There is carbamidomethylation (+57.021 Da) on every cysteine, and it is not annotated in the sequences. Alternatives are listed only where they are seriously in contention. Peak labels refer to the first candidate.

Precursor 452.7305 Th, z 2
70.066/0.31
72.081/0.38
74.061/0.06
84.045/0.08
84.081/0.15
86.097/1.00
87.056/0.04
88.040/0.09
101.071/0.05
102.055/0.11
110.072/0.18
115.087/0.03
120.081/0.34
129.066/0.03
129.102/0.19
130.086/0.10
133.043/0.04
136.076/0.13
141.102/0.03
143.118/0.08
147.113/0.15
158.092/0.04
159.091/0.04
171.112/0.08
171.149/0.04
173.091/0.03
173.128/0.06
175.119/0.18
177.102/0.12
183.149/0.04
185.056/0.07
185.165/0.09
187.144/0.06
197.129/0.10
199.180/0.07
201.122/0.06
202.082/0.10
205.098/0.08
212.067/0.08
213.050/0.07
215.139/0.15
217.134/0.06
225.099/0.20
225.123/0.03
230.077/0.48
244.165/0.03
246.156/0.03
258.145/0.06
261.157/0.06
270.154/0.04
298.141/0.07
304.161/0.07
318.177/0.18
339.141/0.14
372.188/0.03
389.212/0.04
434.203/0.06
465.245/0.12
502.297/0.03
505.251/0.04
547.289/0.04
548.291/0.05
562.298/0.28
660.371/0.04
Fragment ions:
* 147.113 = y1+
* 261.157 = y3+
* 318.177 = y4+
* 465.245 = y5+
* 562.298 = y6+
* 230.077 = b2+
* 129.102 = y1-H2O+
* 130.086 = y1-NH3+
* 212.067 = b2-H2O+
* 213.050 = b2-NH3+
* 88.040 = a1+
* 202.082 = a2+
* 177.102 = internal FG-CO
* 205.098 = internal FG
* 70.066 = Imm-P
* 84.081 = Imm-K-NH3
* 86.097 = Imm-L/I
* 87.056 = Imm-N
* 120.081 = Imm-F
Match: DNLPFGGGK (0.99)
Mods: none; Calculated mass: 903.4450 Da; Matched intensity: 54%; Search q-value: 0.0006; Source protein: Nuclear pore protein (npp-13, Q9BKT9); Position in protein: 152-160; Organism: Caenorhabditis elegans; Observed mass: 903.446 Da

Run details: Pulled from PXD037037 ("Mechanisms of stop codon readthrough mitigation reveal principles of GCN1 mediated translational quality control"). Organisms in this study: Caenorhabditis elegans and Homo sapiens. Protein cleavage by trypsin. Fragmentation by HCD; spectra measured on Q Exactive HF.